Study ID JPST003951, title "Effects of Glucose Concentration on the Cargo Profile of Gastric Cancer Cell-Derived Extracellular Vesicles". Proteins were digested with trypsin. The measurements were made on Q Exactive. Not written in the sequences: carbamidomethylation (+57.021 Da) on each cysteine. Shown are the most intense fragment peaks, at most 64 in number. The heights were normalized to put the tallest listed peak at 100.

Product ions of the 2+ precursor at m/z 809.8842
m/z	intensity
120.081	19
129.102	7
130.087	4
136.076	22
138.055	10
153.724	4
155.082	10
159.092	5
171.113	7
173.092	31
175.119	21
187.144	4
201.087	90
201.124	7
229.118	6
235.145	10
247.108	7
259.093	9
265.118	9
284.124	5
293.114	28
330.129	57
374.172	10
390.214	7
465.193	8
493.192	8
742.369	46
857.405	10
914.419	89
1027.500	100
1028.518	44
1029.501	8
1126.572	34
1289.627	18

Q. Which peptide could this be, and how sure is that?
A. AEEYVLGDFCFLR (secure, 99%)

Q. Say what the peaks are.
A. 120.08 immonium F; 136.08 immonium Y; 171.11 internal LG; 173.09 a2; 175.12 y1; 201.09 b2; 259.09 internal EE; 265.12 internal EY-CO; 293.11 internal EY; 330.13 b3; 493.19 b4; 742.37 y5; 914.42 y7; 1027.50 y8; 1126.57 y9; 1289.63 y10